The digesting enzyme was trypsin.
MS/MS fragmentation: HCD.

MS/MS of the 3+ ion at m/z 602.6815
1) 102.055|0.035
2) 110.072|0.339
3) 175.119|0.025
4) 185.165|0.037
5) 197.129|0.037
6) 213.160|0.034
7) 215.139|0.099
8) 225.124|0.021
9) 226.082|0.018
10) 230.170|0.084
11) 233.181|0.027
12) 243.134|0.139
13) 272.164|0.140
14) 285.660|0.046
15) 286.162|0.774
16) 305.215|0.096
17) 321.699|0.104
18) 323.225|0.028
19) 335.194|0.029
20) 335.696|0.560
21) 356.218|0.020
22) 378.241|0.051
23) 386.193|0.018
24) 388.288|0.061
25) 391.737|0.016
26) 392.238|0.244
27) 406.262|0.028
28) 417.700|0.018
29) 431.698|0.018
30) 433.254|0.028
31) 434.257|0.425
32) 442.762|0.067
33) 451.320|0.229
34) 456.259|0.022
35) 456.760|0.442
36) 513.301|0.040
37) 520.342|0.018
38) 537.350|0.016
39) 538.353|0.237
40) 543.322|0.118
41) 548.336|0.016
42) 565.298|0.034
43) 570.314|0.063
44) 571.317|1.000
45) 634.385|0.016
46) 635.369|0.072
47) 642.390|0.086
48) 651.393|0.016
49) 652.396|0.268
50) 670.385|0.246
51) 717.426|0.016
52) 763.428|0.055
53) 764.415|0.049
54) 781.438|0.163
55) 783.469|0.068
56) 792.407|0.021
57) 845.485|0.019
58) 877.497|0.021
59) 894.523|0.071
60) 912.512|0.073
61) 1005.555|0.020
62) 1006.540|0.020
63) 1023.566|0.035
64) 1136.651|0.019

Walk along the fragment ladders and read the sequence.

Precursor (3+) at m/z 602.6815: neutral mass 1805.023 Da.

y series, read from the C-terminus, beginning at water plus a proton (19.018):
y1 451.320: +432.302 = K(+304.21)
y2 538.353: +87.033 = S
y3 652.396: +114.043 = N
y4 781.438: +129.042 = E
y5 894.523: +113.085 = L/I
y6 1023.566: +129.043 = E
y7 1136.651: +113.085 = L/I
Final y -> MH+: 669.38 = unidentified residues

b series (read from the N-terminus; start 1.007, a proton):
b1 434.257: +433.250 = E with the terminal +304.21
b2 571.317: +137.060 = H
b3 670.385: +99.068 = V
b4 783.469: +113.084 = L/I
b5 912.512: +129.043 = E

Peptide: (+304.21)-EHVLELENSK(+304.21) | calculated mass: 1805.018 Da. The mass differences alone cannot distinguish L from I.

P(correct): 99%
Assigned peaks:
immonium E: 102.055
immonium H: 110.072
internal-VL-CO: 185.165
internal-VL: 213.160
internal-LE-CO: 215.139
internal-LE-H2O: 225.124
internal-LE: 243.134
b(2)²⁺: 286.162
cleaved tag: 305.215
b(3)²⁺: 335.696
internal-LEL: 356.218
b(4)²⁺: 392.238
a(1): 406.262
b(1): 434.257
y(1): 451.320
b(5)²⁺: 456.760
b(6)²⁺: 513.301
y(2)-H2O: 520.342
y(2): 538.353
a(2): 543.322
b(2): 571.317
y(3)-H2O: 634.385
y(3)-NH3: 635.369
a(3): 642.390
y(3): 652.396
b(3): 670.385
y(4)-H2O: 763.428
y(4)-NH3: 764.415
y(4): 781.438
b(4): 783.469
y(5)-NH3: 877.497
y(5): 894.523
b(5): 912.512
y(6)-H2O: 1005.555
y(6)-NH3: 1006.540
y(6): 1023.566
y(7): 1136.651